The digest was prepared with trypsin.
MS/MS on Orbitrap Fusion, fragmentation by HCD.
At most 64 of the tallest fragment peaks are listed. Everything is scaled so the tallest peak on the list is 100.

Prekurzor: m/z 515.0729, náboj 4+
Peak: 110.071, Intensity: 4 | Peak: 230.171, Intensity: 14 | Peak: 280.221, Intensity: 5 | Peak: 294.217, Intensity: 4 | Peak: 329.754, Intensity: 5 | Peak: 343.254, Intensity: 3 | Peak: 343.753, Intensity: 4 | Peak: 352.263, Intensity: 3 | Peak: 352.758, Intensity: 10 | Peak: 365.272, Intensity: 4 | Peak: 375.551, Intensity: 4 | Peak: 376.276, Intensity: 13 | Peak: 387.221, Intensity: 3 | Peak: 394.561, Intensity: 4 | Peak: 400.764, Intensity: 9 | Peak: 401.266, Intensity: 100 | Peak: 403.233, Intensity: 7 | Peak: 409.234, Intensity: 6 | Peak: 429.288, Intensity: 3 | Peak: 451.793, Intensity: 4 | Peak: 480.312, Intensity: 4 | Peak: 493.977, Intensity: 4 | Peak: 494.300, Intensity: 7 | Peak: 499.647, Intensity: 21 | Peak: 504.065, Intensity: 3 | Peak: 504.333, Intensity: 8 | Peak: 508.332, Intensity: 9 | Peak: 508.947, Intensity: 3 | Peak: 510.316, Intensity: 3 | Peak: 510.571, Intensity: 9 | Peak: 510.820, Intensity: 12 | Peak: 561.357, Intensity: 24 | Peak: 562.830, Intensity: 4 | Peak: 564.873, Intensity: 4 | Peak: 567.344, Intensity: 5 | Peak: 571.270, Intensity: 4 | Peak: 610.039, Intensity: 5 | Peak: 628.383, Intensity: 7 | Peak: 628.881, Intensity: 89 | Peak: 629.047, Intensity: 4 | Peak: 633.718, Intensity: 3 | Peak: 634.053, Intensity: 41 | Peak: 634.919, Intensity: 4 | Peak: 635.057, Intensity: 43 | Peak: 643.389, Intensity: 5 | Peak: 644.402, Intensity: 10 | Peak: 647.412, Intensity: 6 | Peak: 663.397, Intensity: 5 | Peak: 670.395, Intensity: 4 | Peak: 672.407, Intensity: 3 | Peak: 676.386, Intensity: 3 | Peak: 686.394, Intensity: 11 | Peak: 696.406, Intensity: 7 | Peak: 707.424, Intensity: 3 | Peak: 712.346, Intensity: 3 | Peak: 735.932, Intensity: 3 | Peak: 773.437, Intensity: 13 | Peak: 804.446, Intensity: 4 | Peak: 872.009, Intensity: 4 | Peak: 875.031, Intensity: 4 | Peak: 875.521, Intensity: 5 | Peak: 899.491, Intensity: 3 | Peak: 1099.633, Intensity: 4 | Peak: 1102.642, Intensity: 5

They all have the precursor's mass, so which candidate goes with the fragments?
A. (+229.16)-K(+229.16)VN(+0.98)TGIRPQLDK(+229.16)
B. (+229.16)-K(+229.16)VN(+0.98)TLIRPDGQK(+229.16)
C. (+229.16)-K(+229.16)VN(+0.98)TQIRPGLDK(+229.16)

B
Matched b and y ion counts: 8 for A, 16 for B and 8 for C.

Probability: 0.99
Fragment ions:
cleaved tag: 230.17
b(1)++: 294.22
b(2)++: 343.75
y(1): 376.28
y(5)++: 387.22
b(3)++: 401.27
b(4)++: 451.79
b(9)+++: 499.65
y(2): 504.33
b(5)++: 508.33
prec-H2O++++: 510.57
prec-NH3++++: 510.82
y(3): 561.36
b(6)++: 564.87
y(9)++: 628.88
y(4): 676.39
y(10)++: 686.39
y(11)++: 735.93
y(5): 773.44